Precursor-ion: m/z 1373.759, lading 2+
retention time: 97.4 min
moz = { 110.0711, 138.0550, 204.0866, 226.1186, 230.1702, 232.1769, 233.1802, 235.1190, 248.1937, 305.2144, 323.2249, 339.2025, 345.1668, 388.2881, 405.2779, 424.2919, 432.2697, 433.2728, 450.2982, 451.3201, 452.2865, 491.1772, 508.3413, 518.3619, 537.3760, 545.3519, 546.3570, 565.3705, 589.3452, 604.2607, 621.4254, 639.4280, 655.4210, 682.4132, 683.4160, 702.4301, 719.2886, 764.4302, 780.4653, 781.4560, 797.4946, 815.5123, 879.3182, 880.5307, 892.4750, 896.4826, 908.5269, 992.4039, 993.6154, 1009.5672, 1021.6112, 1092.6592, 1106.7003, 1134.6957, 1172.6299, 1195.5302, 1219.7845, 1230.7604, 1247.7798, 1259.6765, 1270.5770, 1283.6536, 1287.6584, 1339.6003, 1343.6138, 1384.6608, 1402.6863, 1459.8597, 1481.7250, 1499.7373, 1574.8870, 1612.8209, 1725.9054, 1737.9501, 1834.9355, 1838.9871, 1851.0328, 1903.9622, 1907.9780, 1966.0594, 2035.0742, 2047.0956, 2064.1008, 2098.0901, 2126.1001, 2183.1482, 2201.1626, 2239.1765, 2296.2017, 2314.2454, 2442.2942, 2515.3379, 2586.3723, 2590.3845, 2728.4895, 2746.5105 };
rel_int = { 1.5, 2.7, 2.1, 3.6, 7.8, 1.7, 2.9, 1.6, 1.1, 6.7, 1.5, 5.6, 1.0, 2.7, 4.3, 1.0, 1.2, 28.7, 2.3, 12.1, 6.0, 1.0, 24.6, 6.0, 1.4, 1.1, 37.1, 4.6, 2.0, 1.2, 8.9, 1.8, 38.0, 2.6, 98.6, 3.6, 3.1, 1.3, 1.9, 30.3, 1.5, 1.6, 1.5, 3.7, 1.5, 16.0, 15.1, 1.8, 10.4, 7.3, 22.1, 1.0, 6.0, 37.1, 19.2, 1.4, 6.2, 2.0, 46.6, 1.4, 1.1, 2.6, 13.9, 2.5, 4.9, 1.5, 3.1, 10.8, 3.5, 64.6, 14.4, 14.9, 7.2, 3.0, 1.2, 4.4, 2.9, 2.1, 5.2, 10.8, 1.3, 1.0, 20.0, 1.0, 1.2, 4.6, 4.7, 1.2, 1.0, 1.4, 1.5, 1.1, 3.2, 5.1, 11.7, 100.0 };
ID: [+304.2071]-QLHPQLLLPDDYLDC[+57.0215]LGK[+304.2071] [confident, 99%]
Modified residues: a TMTpro tag on the N-terminus, carbamidomethylation on C15 and a TMTpro tag on K18
Intensity explained: 89%
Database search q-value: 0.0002
Species: Rattus norvegicus
Precursor neutral mass: 2745.503 Da
Residues the ladder does not order: none
Peak labels: {"immonium H": 110.0711, "int(PQ)": 226.1186, "int(HP)": 235.1190, "cleaved tag": 305.2144, "int(PQL)": 339.2025, "a1": 405.2779, "b1": 433.2728, "y1": 451.3201, "int(PQLL)": 452.2865, "int(PDDY)": 491.1772, "y2": 508.3413, "a2": 518.3619, "b2": 546.3570, "int(PQLLL)": 565.3705, "int(PDDYL)": 604.2607, "y3": 621.4254, "a3": 655.4210, "b3": 683.4160, "int(PDDYLD)": 719.2886, "y4-NH3": 764.4302, "b4": 780.4653, "y4": 781.4560, "a5": 880.5307, "y5": 896.4826, "b5": 908.5269, "a6": 993.6154, "y6": 1009.5672, "b6": 1021.6112, "a7": 1106.7003, "b7": 1134.6957, "y7": 1172.6299, "a8": 1219.7845, "b8-NH3": 1230.7604, "b8": 1247.7798, "y8": 1287.6584, "y9": 1402.6863, "b10": 1459.8597, "y10-H2O": 1481.7250, "y10": 1499.7373, "b11": 1574.8870, "y11": 1612.8209, "y12": 1725.9054, "b12": 1737.9501, "y13": 1838.9871, "b13": 1851.0328, "b14": 1966.0594, "y15": 2064.1008, "a15": 2098.0901, "b15": 2126.1001, "y16-H2O": 2183.1482, "y16": 2201.1626, "b16": 2239.1765, "b17": 2296.2017, "y17": 2314.2454, "prec": 2746.5105}

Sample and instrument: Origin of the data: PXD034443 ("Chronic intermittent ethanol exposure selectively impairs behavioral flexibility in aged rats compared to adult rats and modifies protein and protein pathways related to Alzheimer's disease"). This one is from Rattus norvegicus. Experimental condition: material: hippocampus; time: young adult (8 weeks old at start); tmt mix: ethanol gavage and water gavage rats; fraction: 6. Proteolytic enzyme: trypsin. Instrument of acquisition: Q Exactive HF.